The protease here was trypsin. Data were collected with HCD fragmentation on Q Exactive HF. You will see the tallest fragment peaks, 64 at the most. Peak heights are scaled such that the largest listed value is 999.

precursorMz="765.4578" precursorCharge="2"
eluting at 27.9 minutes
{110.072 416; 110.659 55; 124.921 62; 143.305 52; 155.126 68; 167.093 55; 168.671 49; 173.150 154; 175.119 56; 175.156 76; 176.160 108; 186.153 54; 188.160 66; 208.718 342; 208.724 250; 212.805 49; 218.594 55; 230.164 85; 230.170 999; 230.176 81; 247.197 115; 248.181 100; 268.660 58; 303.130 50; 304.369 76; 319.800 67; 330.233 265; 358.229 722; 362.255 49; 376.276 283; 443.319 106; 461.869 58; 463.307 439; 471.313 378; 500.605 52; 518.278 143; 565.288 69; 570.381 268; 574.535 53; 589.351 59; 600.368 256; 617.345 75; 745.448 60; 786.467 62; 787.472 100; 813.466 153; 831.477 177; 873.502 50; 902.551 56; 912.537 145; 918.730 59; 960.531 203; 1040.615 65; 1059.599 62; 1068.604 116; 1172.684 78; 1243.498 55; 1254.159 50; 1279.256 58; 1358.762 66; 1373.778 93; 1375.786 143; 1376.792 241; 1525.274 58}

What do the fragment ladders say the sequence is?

A neutral mass of 1528.901 Da follows from the precursor at m/z 765.4578 with charge 2+.

The y ions, taken from the C-terminus, build up from water plus a proton (19.018):
y1 376.276: +357.258 = K(+229.16)
y2 463.307: +87.031 = S
y3 600.368: +137.061 = H
y? 786.467: +186.099 = a gap that fits W, or S + V (order open)
y? 873.502: +87.035 = S
y? 960.531: +87.029 = S
y? 1059.599: +99.068 = V
y? 1172.684: +113.085 = L/I
Interval from the last y ion to the full peptide (MH+): 357.22 = Q with the terminal +229.16

The b series goes from the N-terminus, and its starting value is a proton (1.007):
b1 358.229: +357.222 = Q with the terminal +229.16
b2 471.313: +113.084 = L/I
b3 570.381: +99.068 = V
b? 831.477: +261.096 = a gap that fits C(+57.02) + T, or F + N, or M(+15.99) + N (order open)

Across the two ladders, b 831.477 to the complement of y 786.467: 87.03 = S
Across the two ladders, b 831.477 to the complement of y 600.368: 99.07 = V

The peptide matched here is (tmt)-QLVSSSVHSK(tmt); its mass is calculated as 1528.898 Da. These steps cannot tell L from I.

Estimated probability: 0.99
Peaks accounted for: 110.072 [imm. H] | 230.170 [cleaved tag] | 330.233 [a1] | 358.229 [b1] | 376.276 [y1] | 443.319 [a2] | 463.307 [y2] | 471.313 [b2] | 570.381 [b3] | 600.368 [y3] | 786.467 [y5] | 813.466 [b6-H2O] | 831.477 [b6] | 873.502 [y6] | 912.537 [b7-H2O] | 960.531 [y7] | 1059.599 [y8] | 1172.684 [y9]